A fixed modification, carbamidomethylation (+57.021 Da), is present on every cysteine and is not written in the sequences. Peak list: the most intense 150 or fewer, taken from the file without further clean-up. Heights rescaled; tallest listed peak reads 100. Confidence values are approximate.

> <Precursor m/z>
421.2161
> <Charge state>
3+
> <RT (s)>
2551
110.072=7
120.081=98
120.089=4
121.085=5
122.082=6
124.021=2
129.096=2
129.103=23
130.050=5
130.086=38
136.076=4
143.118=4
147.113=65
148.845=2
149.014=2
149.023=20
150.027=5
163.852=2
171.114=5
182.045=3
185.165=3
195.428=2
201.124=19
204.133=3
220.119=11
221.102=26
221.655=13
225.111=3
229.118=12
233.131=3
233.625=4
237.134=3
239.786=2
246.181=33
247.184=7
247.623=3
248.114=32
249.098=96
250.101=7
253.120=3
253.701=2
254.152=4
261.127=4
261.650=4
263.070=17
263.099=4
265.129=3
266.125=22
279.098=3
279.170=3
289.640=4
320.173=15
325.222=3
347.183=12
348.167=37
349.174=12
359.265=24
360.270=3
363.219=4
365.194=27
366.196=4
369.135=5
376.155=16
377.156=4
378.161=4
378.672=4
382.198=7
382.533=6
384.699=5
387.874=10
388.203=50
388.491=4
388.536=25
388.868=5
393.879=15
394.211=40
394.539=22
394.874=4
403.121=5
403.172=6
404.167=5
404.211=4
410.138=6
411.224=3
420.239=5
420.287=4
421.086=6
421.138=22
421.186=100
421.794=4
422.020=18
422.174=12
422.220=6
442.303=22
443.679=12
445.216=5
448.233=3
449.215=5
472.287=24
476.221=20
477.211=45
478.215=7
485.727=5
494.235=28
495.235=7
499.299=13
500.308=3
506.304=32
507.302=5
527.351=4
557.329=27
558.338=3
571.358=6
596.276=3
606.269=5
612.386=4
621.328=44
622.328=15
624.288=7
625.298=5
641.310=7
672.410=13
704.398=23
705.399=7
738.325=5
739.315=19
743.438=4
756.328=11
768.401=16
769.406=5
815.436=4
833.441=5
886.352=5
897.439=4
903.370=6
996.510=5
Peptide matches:
  QHVEFDM[+15.9949]LVK, confident
Chemical formula: C56H88N14O17S
Calculated monoisotopic mass: 1260.6173 Da
Precursor error: +7.3 ppm
Matched intensity: 60%
Bond coverage: 8 of 9
Protein match: Integrator complex subunit 13 (INTS13, Q9NVM9)
Taxon: Homo sapiens
Labelled peaks: y1 (147.113); y2 (246.181); y3 (359.265); y4 (506.304); y5 (621.328); y6 (768.401); y6(2+) (384.699); y7 (897.439); y8 (996.510); b2 (266.125); b3 (365.194); b4 (494.235); b4(2+) (247.623); b5 (641.310); b6 (756.328); b6(2+) (378.672); b7 (903.370); y1-H2O (129.103); y1-NH3 (130.086); y4-CH4SO (442.303); y5-CH4SO (557.329); y6-CH4SO (704.398); y7-CH4SO (833.441); b2-H2O (248.114); b2-NH3 (249.098); b3-H2O (347.183); b3-NH3 (348.167); b4-H2O (476.221); b4-NH3 (477.211); b5-NH3 (624.288); b6-H2O (738.325); b6-NH3 (739.315); b7-NH3 (886.352); b7-NH3(2+) (443.679); internal-VE-CO (201.124); internal-VE (229.118); internal-M[+15.9949]L-CO (233.131); internal-HV (237.134); internal-M[+15.9949]L (261.127); internal-DM[+15.9949] (263.070); internal-DM[+15.9949]L (376.155); internal-FDM[+15.9949] (410.138); Imm-H (110.072); Imm-F (120.081); Imm-F M+1 (121.085); y2 M+1 (247.184); b2-NH3 M+1 (250.101); b3-NH3 M+1 (349.174); y3 M+1 (360.270); b3 M+1 (366.196); internal-DM[+15.9949]L M+1 (377.156); b4-NH3 M+1 (478.215); b4 M+1 (495.235); y5 M+1 (622.328); y6-CH4SO M+1 (705.399); y6 M+1 (769.406)

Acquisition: Sample organism: Homo sapiens. Proteins were digested with trypsin. Fragmentation by HCD.